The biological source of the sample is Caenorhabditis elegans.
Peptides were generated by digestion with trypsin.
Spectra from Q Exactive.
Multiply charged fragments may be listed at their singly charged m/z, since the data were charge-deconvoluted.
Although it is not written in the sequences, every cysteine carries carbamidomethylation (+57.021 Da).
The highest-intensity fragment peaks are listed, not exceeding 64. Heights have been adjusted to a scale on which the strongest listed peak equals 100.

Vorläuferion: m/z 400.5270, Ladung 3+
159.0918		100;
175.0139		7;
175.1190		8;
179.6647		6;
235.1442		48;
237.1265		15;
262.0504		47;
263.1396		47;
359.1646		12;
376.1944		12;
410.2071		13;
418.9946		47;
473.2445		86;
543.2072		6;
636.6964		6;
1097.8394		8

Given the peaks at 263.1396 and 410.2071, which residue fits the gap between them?
Subtraction gives 147.0675, which matches the residue mass of phenylalanine (F) (147.0684).

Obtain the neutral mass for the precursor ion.
It is 1198.559 Da, since (m/z − 1.00728) × 3 gives that value.

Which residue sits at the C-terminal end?
Arginine, R.

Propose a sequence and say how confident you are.
YVFMWPNSR
Certainty: very high

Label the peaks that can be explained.
159.0918 [W immonium], 473.2445 [y4], 235.1442 [a2], 263.1396 [b2], 237.1265 [y4++], 410.2071 [b3], 376.1944 [y3], 359.1646 [y3-NH3], 175.1190 [y1]

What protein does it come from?
Probable methylcrotonoyl-CoA carboxylase beta chain, mitochondrial (mccc-2, P34385), residues 506 to 514.